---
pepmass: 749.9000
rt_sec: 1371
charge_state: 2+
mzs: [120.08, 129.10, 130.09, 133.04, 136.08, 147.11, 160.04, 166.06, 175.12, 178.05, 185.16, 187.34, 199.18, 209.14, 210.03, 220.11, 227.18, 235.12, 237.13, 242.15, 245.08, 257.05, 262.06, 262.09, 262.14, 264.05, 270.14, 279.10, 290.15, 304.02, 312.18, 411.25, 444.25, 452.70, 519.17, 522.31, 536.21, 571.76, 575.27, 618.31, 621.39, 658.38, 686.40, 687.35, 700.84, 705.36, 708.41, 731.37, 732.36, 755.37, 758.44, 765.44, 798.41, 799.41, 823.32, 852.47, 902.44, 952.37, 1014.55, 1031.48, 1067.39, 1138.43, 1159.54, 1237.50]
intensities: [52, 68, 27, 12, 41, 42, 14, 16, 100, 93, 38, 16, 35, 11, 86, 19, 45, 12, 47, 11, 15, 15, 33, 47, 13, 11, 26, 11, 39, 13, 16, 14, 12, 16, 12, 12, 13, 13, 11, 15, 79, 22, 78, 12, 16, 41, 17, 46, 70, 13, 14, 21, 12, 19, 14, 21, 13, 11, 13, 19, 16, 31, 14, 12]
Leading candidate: LLIQEFHSSPAEK (0.99)
Modifications: none | Precursor mass error: +1.8 ppm | Matched intensity: 21% | Bond coverage: 8 of 12 | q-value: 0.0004 | From protein: Transmembrane protein 143 (TMEM143, Q96AN5) | Protein's organism: Homo sapiens | Order not shown by the fragments: P10-E12
Ions assigned: 147.11 (y1) | 444.25 (y4) | 618.31 (y6) | 755.37 (y7) | 902.44 (y8) | 1031.48 (y9) | 1159.54 (y10) | 227.18 (b2) | 129.10 (y1-H2O) | 130.09 (y1-NH3) | 571.76 (y10-NH3 2+) | 199.18 (a2) | 120.08 (imm F)

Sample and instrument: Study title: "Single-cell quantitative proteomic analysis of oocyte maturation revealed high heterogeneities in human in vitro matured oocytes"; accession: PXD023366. Species sampled: Homo sapiens. Sample conditions: material: oocyte (single cell); time: metaphase II; treatment: in vitro maturation. Digest: trypsin. Instrument used: Q Exactive HF. Fragmentation used: HCD.